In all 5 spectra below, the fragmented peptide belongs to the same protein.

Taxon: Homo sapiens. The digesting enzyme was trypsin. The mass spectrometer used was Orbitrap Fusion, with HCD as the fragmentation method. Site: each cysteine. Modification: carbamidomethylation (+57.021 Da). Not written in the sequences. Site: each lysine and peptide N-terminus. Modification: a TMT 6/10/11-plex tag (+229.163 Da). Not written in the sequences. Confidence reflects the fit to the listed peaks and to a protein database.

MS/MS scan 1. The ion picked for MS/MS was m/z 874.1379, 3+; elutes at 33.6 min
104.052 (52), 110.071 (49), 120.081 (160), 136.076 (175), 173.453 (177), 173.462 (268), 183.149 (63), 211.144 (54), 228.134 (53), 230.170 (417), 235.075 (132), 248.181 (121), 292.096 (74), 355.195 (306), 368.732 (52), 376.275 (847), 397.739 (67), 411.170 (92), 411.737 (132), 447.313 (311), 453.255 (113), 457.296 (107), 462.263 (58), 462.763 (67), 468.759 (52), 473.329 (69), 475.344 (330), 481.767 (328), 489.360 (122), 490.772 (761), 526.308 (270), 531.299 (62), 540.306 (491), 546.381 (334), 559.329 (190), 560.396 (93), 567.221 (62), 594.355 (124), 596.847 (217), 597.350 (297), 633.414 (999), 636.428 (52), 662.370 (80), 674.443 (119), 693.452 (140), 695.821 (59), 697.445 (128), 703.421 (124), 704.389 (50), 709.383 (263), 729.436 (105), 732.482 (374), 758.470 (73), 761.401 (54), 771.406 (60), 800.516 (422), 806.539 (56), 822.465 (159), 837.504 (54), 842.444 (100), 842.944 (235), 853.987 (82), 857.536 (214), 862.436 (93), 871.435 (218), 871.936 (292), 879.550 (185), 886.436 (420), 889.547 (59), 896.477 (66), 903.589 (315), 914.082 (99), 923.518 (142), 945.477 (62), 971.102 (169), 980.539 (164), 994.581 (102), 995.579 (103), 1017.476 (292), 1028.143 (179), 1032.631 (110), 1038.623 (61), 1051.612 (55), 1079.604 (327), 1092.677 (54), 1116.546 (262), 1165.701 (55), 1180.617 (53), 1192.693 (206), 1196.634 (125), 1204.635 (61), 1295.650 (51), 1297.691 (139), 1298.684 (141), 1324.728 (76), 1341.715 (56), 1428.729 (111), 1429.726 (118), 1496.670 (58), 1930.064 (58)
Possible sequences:
- NLHN[+0.9840]ITGVLMTDSDFVSAVK - secure
Labelled peaks:
104.052	M immonium
110.071	H immonium
120.081	F immonium
230.170	intact tag
355.195	b4 2+
376.275	y1
411.737	b5 2+
453.255	b6-H2O 2+
457.296	b2
462.263	b6 2+
462.763	b6 2+ iso1
475.344	y2
481.767	b7-H2O 2+
490.772	b7 2+
531.299	b8-H2O 2+
540.306	b8 2+
546.381	y3
594.355	b3
596.847	b9 2+
597.350	b9 2+ iso1
633.414	y4
662.370	b10 2+
709.383	b4
732.482	y5
761.401	b12-H2O 2+
771.406	y12 2+
822.465	b5
862.436	b14-H2O 2+
871.435	b14 2+
871.936	b14 2+ iso1
879.550	y6
923.518	b6
980.539	b7
994.581	y7
995.579	y7 iso1
1051.612	a8
1079.604	b8
1192.693	b9
1196.634	y9
1297.691	y10
1298.684	y10 iso1
1428.729	y11
1429.726	y11 iso1

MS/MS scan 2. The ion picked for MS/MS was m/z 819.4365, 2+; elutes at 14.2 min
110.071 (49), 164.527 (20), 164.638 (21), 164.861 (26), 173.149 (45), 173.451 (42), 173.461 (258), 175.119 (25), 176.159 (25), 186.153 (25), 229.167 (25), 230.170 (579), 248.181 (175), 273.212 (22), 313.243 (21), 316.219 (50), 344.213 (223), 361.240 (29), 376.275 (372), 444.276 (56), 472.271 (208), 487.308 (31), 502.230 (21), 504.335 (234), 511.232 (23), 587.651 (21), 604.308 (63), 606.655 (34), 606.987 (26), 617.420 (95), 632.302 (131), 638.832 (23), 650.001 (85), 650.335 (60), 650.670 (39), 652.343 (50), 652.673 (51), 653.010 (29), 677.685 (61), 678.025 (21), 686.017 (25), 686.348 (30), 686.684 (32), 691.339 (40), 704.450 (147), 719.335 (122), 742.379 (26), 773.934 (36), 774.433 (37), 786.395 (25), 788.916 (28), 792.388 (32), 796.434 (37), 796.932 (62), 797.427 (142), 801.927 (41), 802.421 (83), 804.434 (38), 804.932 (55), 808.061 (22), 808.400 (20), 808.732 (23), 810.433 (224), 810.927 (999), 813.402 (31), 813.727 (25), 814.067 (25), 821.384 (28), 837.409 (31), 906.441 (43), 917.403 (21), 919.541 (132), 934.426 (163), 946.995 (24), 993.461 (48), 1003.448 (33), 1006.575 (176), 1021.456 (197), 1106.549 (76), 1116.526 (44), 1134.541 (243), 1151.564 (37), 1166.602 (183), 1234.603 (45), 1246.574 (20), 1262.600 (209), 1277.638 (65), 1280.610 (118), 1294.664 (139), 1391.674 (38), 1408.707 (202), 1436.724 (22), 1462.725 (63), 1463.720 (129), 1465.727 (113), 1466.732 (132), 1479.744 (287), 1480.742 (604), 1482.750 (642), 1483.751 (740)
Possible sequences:
- NQCSTNSLQK - secure
Labelled peaks:
230.170	intact tag
316.219	a1
344.213	b1
376.275	y1
444.276	a2
472.271	b2
487.308	y2-NH3
504.335	y2
604.308	a3
617.420	y3
632.302	b3
638.832	y9-H2O 2+
691.339	a4
704.450	y4
719.335	b4
810.433	p-H2O 2+
810.927	p-NH3 2+
917.403	b6-NH3
919.541	y6
934.426	b6
993.461	a7
1003.448	b7-H2O
1006.575	y7
1021.456	b7
1106.549	a8
1116.526	b8-H2O
1134.541	b8
1166.602	y8
1234.603	a9
1262.600	b9
1277.638	y9-NH3
1294.664	y9

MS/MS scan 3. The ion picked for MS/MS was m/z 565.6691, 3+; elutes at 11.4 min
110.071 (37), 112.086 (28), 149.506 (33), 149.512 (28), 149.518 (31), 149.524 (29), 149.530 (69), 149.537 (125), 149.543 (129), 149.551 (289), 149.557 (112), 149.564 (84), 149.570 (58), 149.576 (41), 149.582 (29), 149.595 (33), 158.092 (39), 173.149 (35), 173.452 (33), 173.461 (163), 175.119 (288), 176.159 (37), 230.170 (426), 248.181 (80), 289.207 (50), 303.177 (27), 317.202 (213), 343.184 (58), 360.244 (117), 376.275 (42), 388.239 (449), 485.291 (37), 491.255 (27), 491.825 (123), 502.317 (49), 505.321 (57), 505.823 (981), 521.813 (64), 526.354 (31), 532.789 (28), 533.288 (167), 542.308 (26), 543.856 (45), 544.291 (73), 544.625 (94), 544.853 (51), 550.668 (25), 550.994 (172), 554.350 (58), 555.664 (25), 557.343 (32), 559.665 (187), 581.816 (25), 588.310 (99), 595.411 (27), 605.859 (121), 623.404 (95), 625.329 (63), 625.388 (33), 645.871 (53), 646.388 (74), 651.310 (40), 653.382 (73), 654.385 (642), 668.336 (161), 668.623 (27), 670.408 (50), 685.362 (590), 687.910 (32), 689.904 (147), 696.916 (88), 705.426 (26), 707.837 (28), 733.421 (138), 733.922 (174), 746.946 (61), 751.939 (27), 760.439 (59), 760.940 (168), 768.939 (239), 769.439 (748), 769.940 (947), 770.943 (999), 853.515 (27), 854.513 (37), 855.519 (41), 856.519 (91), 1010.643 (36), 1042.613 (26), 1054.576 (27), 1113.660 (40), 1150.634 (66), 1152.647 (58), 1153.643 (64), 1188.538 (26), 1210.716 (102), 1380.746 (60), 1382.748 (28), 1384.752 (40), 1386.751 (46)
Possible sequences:
- SAPPAKPPSTQR - secure
Labelled peaks:
112.086	R-NH3 immonium
158.092	y1-NH3
175.119	y1
230.170	intact tag
289.207	a1
303.177	y2
317.202	b1
343.184	y6 2+
360.244	a2
388.239	b2
485.291	b3
491.255	y4
505.823	b6 2+
521.813	y7 2+
526.354	internal PAK
554.350	b7 2+
559.665	p-H2O 3+
588.310	y5
605.859	y9 2+
623.404	internal PPAK
625.388	a5
645.871	y10-NH3 2+
646.388	b9 2+
653.382	b5
654.385	y10 2+
668.336	y6-NH3
685.362	y6
687.910	b10-H2O 2+
689.904	y11 2+
696.916	b10 2+
751.939	b11-H2O 2+
760.940	b11 2+
1010.643	b6
1042.613	y7
1113.660	y8
1210.716	y9

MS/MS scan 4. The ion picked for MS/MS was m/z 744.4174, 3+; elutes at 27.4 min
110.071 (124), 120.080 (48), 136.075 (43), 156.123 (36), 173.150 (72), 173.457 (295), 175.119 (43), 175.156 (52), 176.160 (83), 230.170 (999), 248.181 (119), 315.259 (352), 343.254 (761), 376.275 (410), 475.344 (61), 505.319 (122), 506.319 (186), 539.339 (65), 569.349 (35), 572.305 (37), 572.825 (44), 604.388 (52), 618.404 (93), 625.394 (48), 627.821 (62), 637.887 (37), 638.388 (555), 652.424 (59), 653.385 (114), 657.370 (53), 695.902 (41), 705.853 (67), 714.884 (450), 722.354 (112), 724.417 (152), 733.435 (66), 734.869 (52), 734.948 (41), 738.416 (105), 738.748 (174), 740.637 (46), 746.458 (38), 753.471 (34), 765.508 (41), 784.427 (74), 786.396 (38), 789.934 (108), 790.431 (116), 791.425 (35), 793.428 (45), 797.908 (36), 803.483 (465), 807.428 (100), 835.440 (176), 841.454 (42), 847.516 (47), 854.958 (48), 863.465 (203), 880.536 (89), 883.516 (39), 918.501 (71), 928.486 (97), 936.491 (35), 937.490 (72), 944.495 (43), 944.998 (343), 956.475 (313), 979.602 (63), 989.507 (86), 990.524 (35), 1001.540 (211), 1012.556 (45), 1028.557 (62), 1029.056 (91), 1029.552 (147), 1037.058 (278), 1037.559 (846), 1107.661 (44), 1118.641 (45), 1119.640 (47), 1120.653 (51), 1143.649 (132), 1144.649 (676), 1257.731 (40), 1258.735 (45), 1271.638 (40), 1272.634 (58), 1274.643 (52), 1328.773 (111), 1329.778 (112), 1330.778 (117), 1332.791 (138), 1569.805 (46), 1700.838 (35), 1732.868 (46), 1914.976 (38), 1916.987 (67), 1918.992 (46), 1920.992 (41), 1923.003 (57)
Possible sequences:
- LYFMGDKDGQLEK - secure
Labelled peaks:
120.080	F immonium
136.075	Y immonium
230.170	intact tag
315.259	a1
343.254	b1
376.275	y1
505.319	y2
506.319	b2
618.404	y3
625.394	a3
638.388	y7 2+
653.385	b3
657.370	b7 2+
695.902	y8 2+
714.884	b8 2+
724.417	y9 2+
738.416	p-H2O 3+
738.748	p-NH3 3+
746.458	y4
784.427	b4
789.934	y10 2+
790.431	y10 2+ iso1
803.483	y5
807.428	b10 2+
841.454	b5
854.958	b11-H2O 2+
863.465	y11 2+
918.501	y6
928.486	b12 2+
936.491	y12-NH3 2+
944.998	y12 2+
956.475	b6
1258.735	y7-NH3

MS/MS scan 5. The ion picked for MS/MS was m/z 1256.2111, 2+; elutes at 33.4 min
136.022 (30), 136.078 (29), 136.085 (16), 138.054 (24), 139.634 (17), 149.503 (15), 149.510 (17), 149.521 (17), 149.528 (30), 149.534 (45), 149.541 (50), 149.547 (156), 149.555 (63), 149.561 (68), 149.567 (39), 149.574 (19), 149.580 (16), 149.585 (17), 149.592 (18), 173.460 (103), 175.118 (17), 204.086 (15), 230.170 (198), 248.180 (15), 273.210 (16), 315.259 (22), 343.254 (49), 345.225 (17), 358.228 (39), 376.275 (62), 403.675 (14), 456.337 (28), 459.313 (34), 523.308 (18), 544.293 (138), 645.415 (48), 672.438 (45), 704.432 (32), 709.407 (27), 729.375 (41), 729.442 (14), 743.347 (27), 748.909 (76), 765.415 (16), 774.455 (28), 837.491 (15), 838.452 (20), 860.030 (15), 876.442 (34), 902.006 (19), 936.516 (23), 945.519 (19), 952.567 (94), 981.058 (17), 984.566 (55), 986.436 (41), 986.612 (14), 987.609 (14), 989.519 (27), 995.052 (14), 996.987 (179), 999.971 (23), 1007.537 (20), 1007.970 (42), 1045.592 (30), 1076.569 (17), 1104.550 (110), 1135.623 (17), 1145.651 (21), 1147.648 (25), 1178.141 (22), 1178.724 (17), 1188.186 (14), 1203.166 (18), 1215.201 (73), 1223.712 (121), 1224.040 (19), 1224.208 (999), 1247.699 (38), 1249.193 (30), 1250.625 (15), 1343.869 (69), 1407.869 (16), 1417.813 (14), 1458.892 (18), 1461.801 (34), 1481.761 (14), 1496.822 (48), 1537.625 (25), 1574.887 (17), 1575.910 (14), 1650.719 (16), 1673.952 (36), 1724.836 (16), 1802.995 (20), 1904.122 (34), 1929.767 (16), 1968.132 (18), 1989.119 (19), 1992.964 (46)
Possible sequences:
- QAN[+0.9840]GQFIDKLVESVM[+15.9949]K - secure
Labelled peaks:
230.170	intact tag
358.228	b1
376.275	y1
459.313	y2-CH4SO
523.308	y2
544.293	b3
645.415	y4-CH4SO
672.438	y8-CH4SO 2+
704.432	y8 2+
709.407	y4
729.375	b5
774.455	y5-CH4SO
837.491	b11 2+
838.452	y5
876.442	b6
902.006	b12 2+
936.516	b13-H2O 2+
945.519	b13 2+
952.567	y13-CH4SO 2+
984.566	y13 2+
986.612	y7-CH4SO
987.609	y7-CH4SO iso1
989.519	b7
995.052	b14 2+
1104.550	b8
1224.208	p-CH4SO 2+
1247.699	p-NH3 2+
1343.869	y8-CH4SO
1407.869	y8
1458.892	y9-CH4SO
1461.801	b9
1574.887	b10
1673.952	b11
1802.995	b12
1904.122	y13-CH4SO
1968.132	y13
1989.119	b14

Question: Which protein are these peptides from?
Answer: A-kinase anchor protein 4 (AKAP4, Q5JQC9).

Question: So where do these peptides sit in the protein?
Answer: SAPPAKPPSTQR (192-203), NLHNITGVLMTDSDFVSAVK (389-408), QANGQFIDKLVESVMK (691-706), NQCSTNSLQK (763-772), LYFMGDKDGQLEK (791-803).

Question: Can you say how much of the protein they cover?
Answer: Sequence coverage: 71/854 residues, 8%.